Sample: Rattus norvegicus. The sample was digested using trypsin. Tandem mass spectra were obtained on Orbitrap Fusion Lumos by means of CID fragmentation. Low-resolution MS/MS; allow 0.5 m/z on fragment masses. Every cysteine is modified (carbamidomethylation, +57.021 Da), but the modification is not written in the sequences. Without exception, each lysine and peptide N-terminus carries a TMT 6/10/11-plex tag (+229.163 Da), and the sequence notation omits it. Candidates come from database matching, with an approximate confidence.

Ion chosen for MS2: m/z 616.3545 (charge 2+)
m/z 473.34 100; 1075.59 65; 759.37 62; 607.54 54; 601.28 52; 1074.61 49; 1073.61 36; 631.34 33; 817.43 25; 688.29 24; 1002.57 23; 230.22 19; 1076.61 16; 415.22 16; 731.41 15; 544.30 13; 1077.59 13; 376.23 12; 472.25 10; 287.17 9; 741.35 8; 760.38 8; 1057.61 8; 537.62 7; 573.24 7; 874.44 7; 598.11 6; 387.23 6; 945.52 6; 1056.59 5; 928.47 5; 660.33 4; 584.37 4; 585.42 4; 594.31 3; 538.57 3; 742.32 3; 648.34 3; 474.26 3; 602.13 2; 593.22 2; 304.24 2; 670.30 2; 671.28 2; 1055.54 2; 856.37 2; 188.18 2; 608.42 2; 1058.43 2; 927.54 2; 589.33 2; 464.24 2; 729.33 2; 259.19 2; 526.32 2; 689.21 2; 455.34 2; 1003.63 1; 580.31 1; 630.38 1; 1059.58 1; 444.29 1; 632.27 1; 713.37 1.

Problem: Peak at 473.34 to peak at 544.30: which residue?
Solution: The gap is 70.96, which matches alanine (A), residue mass 71.04.

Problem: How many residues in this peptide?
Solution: The peptide has 8 residues.

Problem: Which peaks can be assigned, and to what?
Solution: 473.34 = y2 | 759.37 = b6 | 607.54 = parent-H2O++ | 601.28 = b4 | 631.34 = y4 | 817.43 = y6 | 688.29 = b5 | 415.22 = b2 | 731.41 = a6 | 544.30 = y3 | 376.23 = y1 | 472.25 = b3 | 287.17 = b1 | 741.35 = b6-H2O | 760.38 = y5 | 573.24 = a4 | 387.23 = a2 | 945.52 = y7 | 928.47 = y7-NH3 | 660.33 = a5 | 584.37 = b4-NH3 | 474.26 = y2 iso1 | 602.13 = b4 iso1 | 670.30 = b5-H2O | 856.37 = b7 | 689.21 = b5 iso1 | 632.27 = y4 iso1

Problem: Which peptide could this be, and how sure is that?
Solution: GQGESAPK
Probability correct: 0.99
Competing matches: none in contention

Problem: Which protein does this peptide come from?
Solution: SEC23-interacting protein (Sec23ip, A6IA18), residues 723 to 730.

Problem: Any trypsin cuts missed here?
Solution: There are none.